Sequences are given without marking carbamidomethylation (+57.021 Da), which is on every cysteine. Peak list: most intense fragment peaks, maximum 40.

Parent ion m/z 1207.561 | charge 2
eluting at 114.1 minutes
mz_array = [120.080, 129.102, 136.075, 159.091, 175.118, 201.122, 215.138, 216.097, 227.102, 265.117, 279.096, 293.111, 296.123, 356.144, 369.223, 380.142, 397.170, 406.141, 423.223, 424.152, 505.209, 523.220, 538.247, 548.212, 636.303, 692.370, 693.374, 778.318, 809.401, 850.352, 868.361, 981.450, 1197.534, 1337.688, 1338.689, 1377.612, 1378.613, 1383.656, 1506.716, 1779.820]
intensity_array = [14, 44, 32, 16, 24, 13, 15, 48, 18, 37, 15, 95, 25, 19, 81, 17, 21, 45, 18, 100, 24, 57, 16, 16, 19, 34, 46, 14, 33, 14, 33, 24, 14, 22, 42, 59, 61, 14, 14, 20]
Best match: EYMVISWKPPLDDGGSEITNY, probability 0.90
Formula: C109H160N24O36S; Intensity explained: 58%; Protein: Titin (Ttn, A2ASS6); Stretches of unproven order: E1-Y2, S6-K8, P9-I18, N20-Y21
Ion assignments:
- 136.075: imm Y
- 159.091: imm W
- 201.122: IS internal
- 215.138: IT internal
- 216.097: TN internal
- 265.117: a2+
- 279.096: y2-NH3+
- 293.111: b2+
- 296.123: y2+
- 380.142: y3-NH3+
- 397.170: y3+
- 406.141: b3-H2O+
- 423.223: PPLD internal
- 424.152: b3+
- 505.209: b4-H2O+
- 523.220: b4+
- 538.247: PPLDD internal
- 636.303: b5+
- 1377.612: y13+
- 1378.613: y13+ 13C

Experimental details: Sample: Mus musculus. Conditions of this sample: strain: C57BL/6J; material: quadriceps muscle; extract: multiplexed kinase inhibitor bead enrichment. Proteolytic enzyme: trypsin. The fragmentation method was HCD, and the measurements were made on Q Exactive HF.